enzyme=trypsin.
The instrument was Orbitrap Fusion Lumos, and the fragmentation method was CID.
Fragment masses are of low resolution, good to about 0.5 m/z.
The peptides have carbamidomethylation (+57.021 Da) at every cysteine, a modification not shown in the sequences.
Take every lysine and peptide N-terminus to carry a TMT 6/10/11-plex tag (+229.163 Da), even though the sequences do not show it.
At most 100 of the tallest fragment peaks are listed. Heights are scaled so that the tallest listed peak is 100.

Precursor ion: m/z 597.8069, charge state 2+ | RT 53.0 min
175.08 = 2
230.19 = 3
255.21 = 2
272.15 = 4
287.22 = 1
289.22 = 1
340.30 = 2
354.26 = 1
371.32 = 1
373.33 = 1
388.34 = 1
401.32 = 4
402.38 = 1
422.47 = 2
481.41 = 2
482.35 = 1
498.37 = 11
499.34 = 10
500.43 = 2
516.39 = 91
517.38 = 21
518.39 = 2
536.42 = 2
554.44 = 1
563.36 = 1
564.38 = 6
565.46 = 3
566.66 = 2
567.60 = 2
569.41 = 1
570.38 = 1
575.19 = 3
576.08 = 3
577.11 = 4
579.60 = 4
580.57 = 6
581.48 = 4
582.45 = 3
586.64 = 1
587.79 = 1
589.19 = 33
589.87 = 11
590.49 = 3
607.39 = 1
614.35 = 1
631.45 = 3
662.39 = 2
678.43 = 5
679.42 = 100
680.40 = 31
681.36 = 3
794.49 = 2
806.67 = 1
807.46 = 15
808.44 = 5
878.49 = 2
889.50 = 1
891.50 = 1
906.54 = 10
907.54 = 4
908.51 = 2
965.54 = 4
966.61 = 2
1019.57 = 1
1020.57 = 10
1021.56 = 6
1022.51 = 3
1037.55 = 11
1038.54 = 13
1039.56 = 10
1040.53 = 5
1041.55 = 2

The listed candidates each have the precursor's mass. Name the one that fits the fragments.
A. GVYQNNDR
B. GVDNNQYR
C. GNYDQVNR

Option: C; peptide: GNYDQVNR. Number of matched b and y ions: 5 for A, 5 for B and 14 for C.

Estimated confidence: secure
Fragment matches:
679.42	b_4
516.39	y_4
589.19	prec-H2O^2+
680.40	b_4 M+1
517.38	y_4 M+1
807.46	b_5
498.37	y_4-H2O
906.54	b_6
1020.57	b_7
1021.56	b_7 M+1
564.38	b_3
808.44	b_5 M+1
401.32	b_2
907.54	b_6 M+1
272.15	y_2-NH3
631.45	y_5
536.42	a_3
794.49	y_6
402.38	b_2 M+1